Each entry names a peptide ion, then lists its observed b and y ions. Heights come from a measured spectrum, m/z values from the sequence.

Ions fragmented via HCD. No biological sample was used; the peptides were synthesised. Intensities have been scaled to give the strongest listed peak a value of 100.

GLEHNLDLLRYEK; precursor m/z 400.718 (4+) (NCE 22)
147.113	6	y(1)
171.113	15	b(2)
354.706	4	y(5)^2
411.248	25	y(6)^2
434.238	13	y(10)^3
468.761	28	y(7)^2
477.253	100	y(11)^3
514.947	8	y(12)^3
525.303	6	y(8)^2
551.257	4	b(5)
582.325	25	y(9)^2
650.854	2	y(10)^2

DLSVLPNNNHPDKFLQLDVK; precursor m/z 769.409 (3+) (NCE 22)
147.113	1	y(1)
229.118	9	b(2)
246.181	3	y(2)
316.150	7	b(3)
415.219	9	b(4)
528.303	7	b(5)
841.436	3	y(14)^2
889.963	100	y(15)^2
946.505	41	y(16)^2
996.039	13	y(17)^2
1031.024	5	b(18)^2
1039.555	27	y(18)^2
1202.678	1	y(10)

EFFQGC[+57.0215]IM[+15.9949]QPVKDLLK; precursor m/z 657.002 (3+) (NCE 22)
277.118	8	b(2)
424.187	2	b(3)
544.313	7	y(9)^2
600.855	11	y(10)^2
680.870	12	y(11)^2
709.381	100	y(12)^2
773.410	40	y(13)^2
846.944	46	y(14)^2

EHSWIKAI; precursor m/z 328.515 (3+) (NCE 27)
132.102	61	y(1)
267.109	100	b(2)
331.234	43	y(3)
354.141	56	b(3)
391.203	27	b(6)^2
426.722	63	b(7)^2
540.220	56	b(4)
653.304	35	b(5)

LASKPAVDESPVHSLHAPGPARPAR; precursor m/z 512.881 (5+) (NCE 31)
175.119	35	y(1)
185.128	30	b(2)
391.724	9	b(8)^2
411.241	43	y(8)^2
446.759	13	y(9)^2
456.245	48	b(9)^2
489.276	13	y(14)^3
515.289	35	y(10)^2
521.627	61	y(15)^3
550.638	43	y(16)^3
571.831	13	y(11)^2
593.652	4	y(17)^3
615.347	57	y(12)^2
631.994	61	y(18)^3
665.017	17	y(19)^3
666.351	4	b(13)^2
683.876	26	y(13)^2
688.696	17	y(20)^3
721.047	100	y(21)^3
781.937	26	y(15)^2
782.441	30	b(8)
825.453	22	y(16)^2
889.974	4	y(17)^2
947.495	17	b(19)^2
997.022	13	y(19)^2

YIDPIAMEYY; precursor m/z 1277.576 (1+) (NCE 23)
345.145	3	y(2)
392.182	4	b(3)
489.234	6	b(4)
602.318	20	b(5)
605.228	3	y(4)
673.356	46	b(6)
676.265	7	y(5)
804.396	62	b(7)
886.401	47	y(7)
933.439	100	b(8)
1001.428	20	y(8)
1096.502	86	b(9)

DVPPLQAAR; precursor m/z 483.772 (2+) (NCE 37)
175.119	9	y(1)
215.103	4	b(2)
246.156	2	y(2)
317.193	8	y(3)
328.198	41	y(6)^2
376.724	57	y(7)^2
445.252	27	y(4)
558.336	28	y(5)
655.389	100	y(6)
752.441	40	y(7)

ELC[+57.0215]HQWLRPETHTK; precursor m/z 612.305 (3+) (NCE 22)
147.113	20	y(1)
243.134	20	b(2)
248.160	40	y(2)
584.317	40	y(9)^2
648.346	60	y(10)^2
675.325	20	b(10)^2
716.876	100	y(11)^2
794.378	40	b(12)^2
796.891	100	y(12)^2
844.902	40	b(13)^2